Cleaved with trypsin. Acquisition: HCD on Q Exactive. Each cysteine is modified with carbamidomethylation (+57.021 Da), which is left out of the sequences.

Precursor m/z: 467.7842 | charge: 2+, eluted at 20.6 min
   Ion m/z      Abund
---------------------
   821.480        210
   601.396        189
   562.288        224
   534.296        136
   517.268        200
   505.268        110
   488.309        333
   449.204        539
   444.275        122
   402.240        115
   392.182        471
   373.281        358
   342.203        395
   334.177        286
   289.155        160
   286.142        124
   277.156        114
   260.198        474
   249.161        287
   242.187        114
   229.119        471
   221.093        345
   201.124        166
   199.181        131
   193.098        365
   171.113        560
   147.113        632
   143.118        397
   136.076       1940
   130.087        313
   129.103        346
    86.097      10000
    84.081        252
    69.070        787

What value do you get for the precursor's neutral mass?
933.554 Da, found by subtracting 1.00728 from the m/z and multiplying the difference by 2.

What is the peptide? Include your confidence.
IGYIDLLK
Estimated confidence: 99%

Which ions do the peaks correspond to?
y1: 147.11
y2: 260.20
y3: 373.28
y4: 488.31
y5: 601.40
y7: 821.48
b2: 171.11
b3: 334.18
b5: 562.29
y1-H2O: 129.10
y1-NH3: 130.09
y2-H2O: 242.19
y7-H2O(2+): 402.24
a2: 143.12
a5: 534.30
int. GY-CO: 193.10
int. ID-CO: 201.12
int. GY: 221.09
int. ID: 229.12
int. YI-CO: 249.16
int. YI: 277.16
int. IDL: 342.20
int. YID: 392.18
int. GYID: 449.20
int. YIDL: 505.27
K-NH3 immonium: 84.08
L/I immonium: 86.10
Y immonium: 136.08

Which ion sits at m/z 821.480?
The ion observed at m/z 821.480 is y7. It represents the last 7 residues (GYIDLLK), charge 1+.